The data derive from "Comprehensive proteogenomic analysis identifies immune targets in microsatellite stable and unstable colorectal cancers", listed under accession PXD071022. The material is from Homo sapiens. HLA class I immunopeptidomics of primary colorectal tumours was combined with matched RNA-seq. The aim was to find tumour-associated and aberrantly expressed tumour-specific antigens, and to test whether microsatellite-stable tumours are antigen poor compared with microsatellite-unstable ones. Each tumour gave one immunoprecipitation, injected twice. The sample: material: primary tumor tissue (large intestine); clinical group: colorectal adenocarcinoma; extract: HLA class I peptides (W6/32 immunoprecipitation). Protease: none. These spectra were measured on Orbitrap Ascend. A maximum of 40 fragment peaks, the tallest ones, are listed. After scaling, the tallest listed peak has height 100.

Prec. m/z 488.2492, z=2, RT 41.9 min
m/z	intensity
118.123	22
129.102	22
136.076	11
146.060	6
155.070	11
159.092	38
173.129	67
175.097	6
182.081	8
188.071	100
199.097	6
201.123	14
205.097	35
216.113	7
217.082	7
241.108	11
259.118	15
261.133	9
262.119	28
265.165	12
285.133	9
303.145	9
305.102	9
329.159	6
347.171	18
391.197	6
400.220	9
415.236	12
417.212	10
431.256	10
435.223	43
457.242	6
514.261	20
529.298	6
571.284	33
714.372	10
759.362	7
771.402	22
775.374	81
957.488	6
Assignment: TVKAEAGGGW (90%)
Modified residues: none
Elemental formula: C43H66N12O14
Theoretical neutral mass: 974.4821 Da
Precursor mass error: +1.7 ppm
Backbone bonds with an ion: 4 of 9
From protein: WW domain-binding protein 2 (WBP2, Q969T9)
Protein positions: 95-104
Species: Homo sapiens
Observed mass: 974.484 Da
Residues the ladder does not order: T1-V2, K3-E5, A6-G8
Labelled peaks:
m/z 775.374: y8
m/z 173.129: a2
m/z 159.092: immonium W
m/z 205.097: y1
m/z 262.119: y2
m/z 771.402: b9
m/z 201.123: b2
m/z 714.372: b8
m/z 400.220: KAEA internal
m/z 529.298: b5